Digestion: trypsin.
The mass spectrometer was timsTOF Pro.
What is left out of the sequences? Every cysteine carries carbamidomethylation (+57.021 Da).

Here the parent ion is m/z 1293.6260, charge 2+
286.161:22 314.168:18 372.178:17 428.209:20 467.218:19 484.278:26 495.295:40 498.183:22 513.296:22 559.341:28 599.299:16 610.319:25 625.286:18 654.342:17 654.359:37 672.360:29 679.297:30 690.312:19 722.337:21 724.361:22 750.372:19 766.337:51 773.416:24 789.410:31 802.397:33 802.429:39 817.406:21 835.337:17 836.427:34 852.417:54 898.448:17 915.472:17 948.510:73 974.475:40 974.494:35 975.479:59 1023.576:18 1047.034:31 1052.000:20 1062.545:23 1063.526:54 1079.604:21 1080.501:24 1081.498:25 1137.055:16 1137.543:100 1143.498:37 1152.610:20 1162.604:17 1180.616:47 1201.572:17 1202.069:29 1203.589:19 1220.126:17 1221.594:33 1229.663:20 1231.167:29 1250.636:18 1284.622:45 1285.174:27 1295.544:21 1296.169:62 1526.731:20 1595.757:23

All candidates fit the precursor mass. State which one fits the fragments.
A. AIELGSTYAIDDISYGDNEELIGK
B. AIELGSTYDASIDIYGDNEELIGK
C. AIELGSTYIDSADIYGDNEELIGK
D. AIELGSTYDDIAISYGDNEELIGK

Option C. Matched b and y ions: 11 for A, 13 for B, 15 for C and 11 for D.

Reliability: secure
What each peak is: y5+ (559.341) | y7+ (802.429) | y9+ (974.475) | y10+ (1137.543) | y11+ (1250.636) | y19++ (1052.000) | y20++ (1080.501) | y21++ (1137.055) | y22++ (1201.572) | b3+ (314.168) | b5+ (484.278) | b7+ (672.360) | b9+ (948.510) | b10+ (1063.526) | b12+ (1221.594) | b7-H2O+ (654.342) | b8-H2O+ (817.406) | b12-H2O+ (1203.589) | precursor-H2O++ (1284.622) | EEL internal (372.178) | y22++ isotope (1202.069)